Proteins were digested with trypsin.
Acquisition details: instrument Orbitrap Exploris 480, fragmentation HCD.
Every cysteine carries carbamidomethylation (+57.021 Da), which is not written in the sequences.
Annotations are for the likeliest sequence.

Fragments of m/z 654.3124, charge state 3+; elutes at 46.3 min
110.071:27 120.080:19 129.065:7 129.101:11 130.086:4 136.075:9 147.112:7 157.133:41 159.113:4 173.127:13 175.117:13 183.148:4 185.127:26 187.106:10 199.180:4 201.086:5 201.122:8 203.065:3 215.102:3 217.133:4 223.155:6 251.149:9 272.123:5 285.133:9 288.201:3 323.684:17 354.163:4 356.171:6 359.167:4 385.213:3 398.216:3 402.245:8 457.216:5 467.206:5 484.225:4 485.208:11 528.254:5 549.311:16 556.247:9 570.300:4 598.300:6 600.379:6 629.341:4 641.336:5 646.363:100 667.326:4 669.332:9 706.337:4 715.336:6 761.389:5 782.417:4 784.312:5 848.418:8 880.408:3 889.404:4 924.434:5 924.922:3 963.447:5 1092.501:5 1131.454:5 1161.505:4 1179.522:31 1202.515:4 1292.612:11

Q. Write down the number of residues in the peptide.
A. 17 residues long.

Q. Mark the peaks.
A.
y1 +R: 175.117
y2 +I: 288.201
y3 +N: 402.245
y4 +F: 549.311
y5 +P: 646.363
y5^2+: 323.684
y6 +D: 761.389
y7 +S: 848.418
y8 +D: 963.447
y9 +E: 1092.501
y10 +S: 1179.522
y11 +I: 1292.612
y12^2+ +H: 715.336
y16^2+: 924.434
b2 +LA: 185.127
b4 +EA: 385.213
b6 +FH: 669.332
b7 +I: 782.417
y5-17: 629.341
y10-18: 1161.505
y12-18^2+: 706.337
y15-17^2+: 880.408
a2: 157.133
a6: 641.336
int IS-28: 173.127
int AE: 201.086
int IS: 201.122
int DS: 203.065
int HI-28: 223.155
int HI: 251.149
int AEA: 272.123
int FH: 285.133
int AFH: 356.171
int PFN: 359.167
int FHI: 398.216
int EAFH: 485.208
H immonium: 110.071
F immonium: 120.080

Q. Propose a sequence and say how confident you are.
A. LAEAFHISEDSDPFNIR [99%]

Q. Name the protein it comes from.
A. Transcriptional repressor NF-X1 (NFX1, Q12986), residues 960 to 976.

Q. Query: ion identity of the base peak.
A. m/z 646.363 is y5: the last 5 residues (PFNIR), charge 1+.

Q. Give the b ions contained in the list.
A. b2, b4, b6 and b7.

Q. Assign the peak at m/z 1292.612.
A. m/z 1292.612, ion y11, the last 11 residues (ISEDSDPFNIR), charge 1+.